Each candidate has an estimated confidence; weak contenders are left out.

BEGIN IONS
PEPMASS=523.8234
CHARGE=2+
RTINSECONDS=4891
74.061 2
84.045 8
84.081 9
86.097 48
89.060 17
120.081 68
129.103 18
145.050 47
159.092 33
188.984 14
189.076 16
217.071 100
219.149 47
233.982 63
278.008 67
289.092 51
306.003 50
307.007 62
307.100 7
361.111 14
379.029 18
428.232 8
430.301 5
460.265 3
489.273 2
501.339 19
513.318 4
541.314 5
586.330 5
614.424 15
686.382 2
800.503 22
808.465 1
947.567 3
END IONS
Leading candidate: VFWIAGIIK (prob. 99%)
PTMs: none; Molecular formula: C54H83N11O10; Theoretical neutral mass: 1045.6324 Da; Precursor error: -0.2 ppm; Explained intensity: 35%; Bond coverage: 5 of 8; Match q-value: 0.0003; Protein's organism: Mus musculus
Matched peaks: y4 at 430.301; y5 at 501.339; y6 at 614.424; y7 at 800.503; y8 at 947.567; y1-H2O at 129.103; a2 at 219.149; int WIAG at 428.232; Imm-K-NH3 at 84.081; Imm-L/I at 86.097; Imm-F at 120.081; Imm-W at 159.092

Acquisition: This sample is of Mus musculus origin. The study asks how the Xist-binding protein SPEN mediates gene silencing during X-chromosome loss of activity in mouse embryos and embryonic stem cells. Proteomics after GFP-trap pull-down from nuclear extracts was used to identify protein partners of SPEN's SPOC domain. Sample conditions: material: nuclear extract; extract: GFP-trap immunoprecipitate. For digestion, trypsin was used. Which instrument and fragmentation? Q Exactive HF-X and HCD.